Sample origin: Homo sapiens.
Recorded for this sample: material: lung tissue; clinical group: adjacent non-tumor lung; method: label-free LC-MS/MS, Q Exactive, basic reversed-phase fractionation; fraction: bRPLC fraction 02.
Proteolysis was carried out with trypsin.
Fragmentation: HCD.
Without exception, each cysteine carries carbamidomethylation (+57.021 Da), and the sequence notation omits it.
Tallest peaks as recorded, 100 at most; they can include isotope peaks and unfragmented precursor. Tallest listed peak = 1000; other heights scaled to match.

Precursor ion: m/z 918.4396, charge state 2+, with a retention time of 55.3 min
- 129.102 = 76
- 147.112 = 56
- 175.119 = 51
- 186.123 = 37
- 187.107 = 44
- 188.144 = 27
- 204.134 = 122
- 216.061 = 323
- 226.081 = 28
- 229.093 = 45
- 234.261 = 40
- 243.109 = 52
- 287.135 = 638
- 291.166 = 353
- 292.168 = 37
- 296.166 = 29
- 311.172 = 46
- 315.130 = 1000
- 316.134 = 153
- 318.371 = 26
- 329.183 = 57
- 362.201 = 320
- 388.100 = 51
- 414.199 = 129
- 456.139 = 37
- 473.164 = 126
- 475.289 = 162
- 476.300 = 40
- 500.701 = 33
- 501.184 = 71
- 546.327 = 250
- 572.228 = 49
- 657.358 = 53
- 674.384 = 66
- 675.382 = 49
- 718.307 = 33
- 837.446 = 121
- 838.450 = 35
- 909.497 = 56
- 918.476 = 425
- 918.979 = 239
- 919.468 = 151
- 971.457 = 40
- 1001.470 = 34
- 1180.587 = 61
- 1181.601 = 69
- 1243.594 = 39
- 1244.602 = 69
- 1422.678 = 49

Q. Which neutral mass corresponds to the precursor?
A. The neutral mass is 1834.865 Da, from (m/z − 1.00728) × 2.

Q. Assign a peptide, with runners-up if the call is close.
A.
- (+43.01)-GDVVNQDDLYQALASGK	near certain

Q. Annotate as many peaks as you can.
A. y_1-18 at 129.102, y_1 at 147.112, y_2-18 at 186.123, y_2-17 at 187.107, y_2 at 204.134, b_2 at 216.061, internal NQ at 243.109, a_3 at 287.135, y_3 at 291.166, y_3 13C at 292.168, b_3 at 315.130, b_3 13C at 316.134, internal LASG at 329.183, y_4 at 362.201, b_4 at 414.199, internal NQDD at 473.164, y_5 at 475.289, y_6 at 546.327, y_7-17 at 657.358, y_7 at 674.384, y_7 13C at 675.382, y_8 at 837.446, y_8 13C at 838.450, y_11 at 1180.587, y_13 at 1422.678

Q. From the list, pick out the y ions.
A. y1, y2, y3, y4, y5, y6, y7, y8, y11 and y13.

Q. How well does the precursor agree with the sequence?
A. Computed m/z 918.4421, giving -2.8 ppm error.